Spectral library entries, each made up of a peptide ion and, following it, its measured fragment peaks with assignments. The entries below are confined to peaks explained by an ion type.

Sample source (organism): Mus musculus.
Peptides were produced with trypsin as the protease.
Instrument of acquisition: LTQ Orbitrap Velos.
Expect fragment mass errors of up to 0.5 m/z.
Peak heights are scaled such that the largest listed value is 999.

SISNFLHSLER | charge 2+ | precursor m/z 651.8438
(321.23 56) y5++
(384.18 52) b4-H2O+
(417.12 69) y3+
(486.15 160) y4-H2O+
(504.21 422) y4+
(505.20 50) y4+ isotope
(508.30 111) y8++
(531.20 116) b5-H2O+
(542.79 162) y9-H2O++
(549.31 63) b5+
(551.92 999) y9++
(608.35 94) y10++
(634.27 417) a6+
(641.26 438) y5+
(642.65 324) precursor-H2O++
(754.39 414) y6+
(755.33 76) y6+ isotope
(782.23 47) b7-NH3+
(799.39 110) b7+
(901.43 110) y7+
(902.43 49) y7+ isotope
(999.37 58) b9+
(1102.49 255) y9+
(1103.48 112) y9+ isotope
(1128.50 80) b10+
How sure: secure